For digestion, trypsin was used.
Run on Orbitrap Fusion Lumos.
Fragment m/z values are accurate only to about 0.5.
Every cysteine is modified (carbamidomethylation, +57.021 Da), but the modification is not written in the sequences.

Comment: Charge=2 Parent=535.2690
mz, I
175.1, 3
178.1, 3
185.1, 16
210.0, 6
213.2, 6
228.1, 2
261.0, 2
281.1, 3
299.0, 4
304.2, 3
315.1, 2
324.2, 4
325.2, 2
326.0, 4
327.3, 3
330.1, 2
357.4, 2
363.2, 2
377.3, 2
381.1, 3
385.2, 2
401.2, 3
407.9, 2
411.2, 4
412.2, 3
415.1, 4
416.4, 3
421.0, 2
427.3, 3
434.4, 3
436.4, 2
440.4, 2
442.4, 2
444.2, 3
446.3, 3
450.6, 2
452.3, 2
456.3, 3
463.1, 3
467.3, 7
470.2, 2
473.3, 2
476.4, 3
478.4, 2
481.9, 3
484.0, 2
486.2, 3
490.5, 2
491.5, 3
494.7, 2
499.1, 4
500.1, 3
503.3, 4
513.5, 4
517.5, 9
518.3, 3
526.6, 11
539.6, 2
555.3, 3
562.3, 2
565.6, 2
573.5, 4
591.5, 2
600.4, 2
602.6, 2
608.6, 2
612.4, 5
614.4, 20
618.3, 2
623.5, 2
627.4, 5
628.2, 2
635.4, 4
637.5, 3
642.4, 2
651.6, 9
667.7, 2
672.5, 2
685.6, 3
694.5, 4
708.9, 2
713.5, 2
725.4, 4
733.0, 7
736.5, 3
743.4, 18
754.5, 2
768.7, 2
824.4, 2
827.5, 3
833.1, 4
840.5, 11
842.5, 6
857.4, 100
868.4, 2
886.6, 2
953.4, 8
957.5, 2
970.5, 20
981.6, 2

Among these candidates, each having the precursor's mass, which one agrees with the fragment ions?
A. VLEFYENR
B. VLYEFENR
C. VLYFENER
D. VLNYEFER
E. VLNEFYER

E, i.e. VLNEFYER.

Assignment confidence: very high, 99%
Labelled peaks: 175.1 y1 | 304.2 y2 | 467.3 y3 | 614.4 y4 | 743.4 y5 | 857.4 y6 | 970.5 y7 | 213.2 b2 | 456.3 b4 | 725.4 y5-H2O | 840.5 y6-NH3 | 185.1 a2 | 526.6 precursor-H2O^2+